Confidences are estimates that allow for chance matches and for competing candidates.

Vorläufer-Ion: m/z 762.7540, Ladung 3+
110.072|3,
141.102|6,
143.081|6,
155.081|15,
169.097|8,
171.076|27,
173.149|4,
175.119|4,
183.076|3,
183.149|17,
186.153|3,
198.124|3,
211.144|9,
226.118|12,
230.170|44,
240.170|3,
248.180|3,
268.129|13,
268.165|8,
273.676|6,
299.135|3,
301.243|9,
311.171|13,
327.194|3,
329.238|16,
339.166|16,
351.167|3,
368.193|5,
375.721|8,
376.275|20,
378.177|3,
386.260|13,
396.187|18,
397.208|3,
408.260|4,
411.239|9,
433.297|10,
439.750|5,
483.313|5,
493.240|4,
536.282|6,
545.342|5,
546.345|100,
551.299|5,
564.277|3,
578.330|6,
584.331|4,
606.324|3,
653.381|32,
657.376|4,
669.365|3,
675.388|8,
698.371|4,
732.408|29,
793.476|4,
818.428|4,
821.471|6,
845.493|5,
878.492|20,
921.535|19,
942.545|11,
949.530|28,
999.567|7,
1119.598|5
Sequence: [TMT6plex]-VGPP[Oxidation]GPAGAP[Oxidation]GPAGPLGEP[Oxidation]GK[TMT6plex] (likely)
Neutral mass: 2285.240 Da
Explained peaks:
546.345 → y3
230.170 → cleaved tag
653.381 → b5
732.408 → y5
949.530 → b9
171.076 → P[Oxidation]G internal
878.492 → b8
376.275 → y1
921.535 → a9
396.187 → P[Oxidation]GPAG internal
183.149 → PL-CO internal
339.166 → P[Oxidation]GPA internal
329.238 → b1
155.081 → GP internal
268.129 → GPP[Oxidation] internal
386.260 → b2
226.118 → GPA internal
942.545 → y7
433.297 → y2
301.243 → a1
211.144 → PL internal
169.097 → PA internal
675.388 → y4
268.165 → GPL internal
999.567 → y8
143.081 → P[Oxidation]G-CO internal
821.471 → b7
141.102 → PA-CO internal
273.676 → y3^2
845.493 → y6
483.313 → b3
1119.598 → b11
493.240 → PP[Oxidation]GPAG internal
793.476 → a7
657.376 → y4-H2O
584.331 → y10^2
397.208 → PLGE internal
299.135 → GAP[Oxidation]G internal
669.365 → y12^2

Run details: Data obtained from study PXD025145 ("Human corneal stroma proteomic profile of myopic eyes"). The sample analysed here came from Homo sapiens. Recorded for this sample: run type: fraction series; material: corneal stroma tissue (surgical lenticule); clinical group: myopia; tmt channels: low myopia (3 pools) and high myopia (3 pools); fraction: fraction 8. The proteins had been digested by trypsin. How were the spectra acquired? On Q Exactive, using HCD.